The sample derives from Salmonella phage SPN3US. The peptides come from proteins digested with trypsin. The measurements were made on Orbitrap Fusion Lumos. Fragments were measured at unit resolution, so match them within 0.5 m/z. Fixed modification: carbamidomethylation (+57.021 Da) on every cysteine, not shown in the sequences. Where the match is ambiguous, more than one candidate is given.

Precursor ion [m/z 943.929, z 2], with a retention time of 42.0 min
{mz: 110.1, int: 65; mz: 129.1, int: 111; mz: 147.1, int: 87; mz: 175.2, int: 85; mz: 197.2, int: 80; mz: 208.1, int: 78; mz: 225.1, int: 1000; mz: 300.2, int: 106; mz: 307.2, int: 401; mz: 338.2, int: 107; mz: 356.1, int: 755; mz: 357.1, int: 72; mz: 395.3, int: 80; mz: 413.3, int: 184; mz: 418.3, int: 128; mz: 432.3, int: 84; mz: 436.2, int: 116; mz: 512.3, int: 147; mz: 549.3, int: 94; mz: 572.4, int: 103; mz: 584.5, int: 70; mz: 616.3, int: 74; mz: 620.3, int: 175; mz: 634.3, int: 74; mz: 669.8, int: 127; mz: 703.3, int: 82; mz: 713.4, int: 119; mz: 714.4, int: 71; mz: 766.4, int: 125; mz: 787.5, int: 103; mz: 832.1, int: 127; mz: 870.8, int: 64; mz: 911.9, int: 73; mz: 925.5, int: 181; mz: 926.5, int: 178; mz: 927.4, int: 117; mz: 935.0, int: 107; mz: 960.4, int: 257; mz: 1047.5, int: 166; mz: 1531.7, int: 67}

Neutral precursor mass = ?
Taking the proton mass 1.00728 off the m/z and then multiplying by 2 gives 1885.843 Da.

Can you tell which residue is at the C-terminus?
Lysine, symbol K.

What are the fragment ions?
147.1 y1
307.2 y2
436.2 y3
549.3 y4
620.3 y5
432.3 y8 2+
960.4 y9
1047.5 y10
1531.7 y14
766.4 y14 2+
832.1 y15 2+
225.1 b2
356.1 b3
616.3 b5
703.3 b6
634.3 b12 2+
669.8 b13 2+
870.8 b16 2+
129.1 y1-H2O
208.1 b2-NH3
338.2 b3-H2O
197.2 a2
935.0 prec-H2O 2+
110.1 Imm-H
357.1 b3 isotope

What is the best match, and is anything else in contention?
SHMPYSHSPSGVALECK
Estimated confidence: 0.99

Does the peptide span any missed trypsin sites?
No site was missed.

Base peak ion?
The signal at m/z 225.1 is annotated b2: the first 2 residues (SH), charge 1+.

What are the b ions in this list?
b2, b3, b5, b6, b12, b13 and b16.